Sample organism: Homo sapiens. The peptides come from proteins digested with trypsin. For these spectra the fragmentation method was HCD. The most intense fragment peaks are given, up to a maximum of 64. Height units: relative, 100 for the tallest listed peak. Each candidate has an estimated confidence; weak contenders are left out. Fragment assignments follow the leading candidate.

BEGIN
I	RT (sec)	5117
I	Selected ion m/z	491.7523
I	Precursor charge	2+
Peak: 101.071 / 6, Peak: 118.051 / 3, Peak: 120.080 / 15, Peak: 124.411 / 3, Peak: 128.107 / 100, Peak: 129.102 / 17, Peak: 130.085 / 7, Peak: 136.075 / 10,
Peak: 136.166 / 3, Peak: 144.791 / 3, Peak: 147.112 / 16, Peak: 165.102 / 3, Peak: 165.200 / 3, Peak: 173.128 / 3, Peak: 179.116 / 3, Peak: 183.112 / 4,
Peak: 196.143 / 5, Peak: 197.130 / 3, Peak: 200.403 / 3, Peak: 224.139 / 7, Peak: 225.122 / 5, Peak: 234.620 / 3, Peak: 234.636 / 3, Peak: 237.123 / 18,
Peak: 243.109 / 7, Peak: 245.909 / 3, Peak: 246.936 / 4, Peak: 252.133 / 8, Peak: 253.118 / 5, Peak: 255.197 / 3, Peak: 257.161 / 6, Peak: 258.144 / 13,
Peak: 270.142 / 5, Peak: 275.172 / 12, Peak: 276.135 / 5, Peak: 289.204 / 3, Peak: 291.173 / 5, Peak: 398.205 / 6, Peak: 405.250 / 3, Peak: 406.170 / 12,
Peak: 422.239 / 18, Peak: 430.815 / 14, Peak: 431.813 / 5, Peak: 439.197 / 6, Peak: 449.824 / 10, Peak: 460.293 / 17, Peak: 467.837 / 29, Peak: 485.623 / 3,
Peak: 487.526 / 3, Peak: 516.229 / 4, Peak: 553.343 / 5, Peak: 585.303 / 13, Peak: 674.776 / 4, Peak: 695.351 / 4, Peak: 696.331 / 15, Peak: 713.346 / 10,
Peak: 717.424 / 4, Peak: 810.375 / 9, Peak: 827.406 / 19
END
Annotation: y1 +K 147.112, y2 +Q 275.172, y3 +F 422.239, y4 +Y 585.303, y6 +NQ 827.406, b2 +(+42.01)-LN 270.142, b3 +Q 398.205, y1-H2O 129.102, y1-NH3 130.085, y2-H2O 257.161, y2-NH3 258.144, y5-NH3 696.331, y6-NH3 810.375, b2-H2O 252.133, b2-NH3 253.118, a1 128.107, internal NQ 243.109, internal FQ 276.135, internal NQY 406.170, internal QYF 439.197, imm. Q 101.071, imm. F 120.080, imm. Y 136.075
Match: (+42.01)-LNQYFQK
Conf.: secure, 99%
Chemical formula: C46H67N11O13
Calculated monoisotopic mass: 981.4920 Da
Precursor mass error: -2.0 ppm
Explained intensity: 62%
From protein: ATP-dependent RNA helicase A (DHX9, Q08211)